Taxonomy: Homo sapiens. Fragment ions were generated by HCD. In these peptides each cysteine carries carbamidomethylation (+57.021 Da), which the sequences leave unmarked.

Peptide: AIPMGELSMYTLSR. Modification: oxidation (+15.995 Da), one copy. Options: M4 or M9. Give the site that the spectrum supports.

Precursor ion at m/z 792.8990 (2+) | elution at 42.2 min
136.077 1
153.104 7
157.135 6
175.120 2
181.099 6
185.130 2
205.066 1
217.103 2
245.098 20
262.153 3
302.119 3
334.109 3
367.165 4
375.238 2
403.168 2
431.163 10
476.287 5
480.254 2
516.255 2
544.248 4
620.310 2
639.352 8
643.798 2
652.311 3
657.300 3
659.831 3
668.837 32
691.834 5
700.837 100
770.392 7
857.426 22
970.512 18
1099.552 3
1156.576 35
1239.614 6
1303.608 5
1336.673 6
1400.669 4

On the basis of y7 at 857.426, y8 at 970.512 and y10 at 1156.576, the site that fits is M4, not M9. The modification is located at M4, i.e. AIPM[Oxidation]GELSMYTLSR.

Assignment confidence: high, 99%
Fragment annotation: y1 at 175.120, y2 at 262.153, y3 at 375.238, y4 at 476.287, y5 at 639.352, y6 at 770.392, y7 at 857.426, y8 at 970.512, y9 at 1099.552, y10 at 1156.576, y11 at 1303.608, y11^2 at 652.311, y12 at 1400.669, y12^2 at 700.837, b2 at 185.130, y11-64 at 1239.614, y11-64^2 at 620.310, y11-17^2 at 643.798, y12-64 at 1336.673, y12-64^2 at 668.837, y12-18^2 at 691.834, a2 at 157.135, int(M[Oxidation]G) at 205.066, int(PM[Oxidation]-28) at 217.103, int(PM[Oxidation]) at 245.098, int(PM[Oxidation]G) at 302.119, int(M[Oxidation]GE) at 334.109, int(PM[Oxidation]GE) at 431.163, int(PM[Oxidation]GEL) at 544.248, immonium Y at 136.077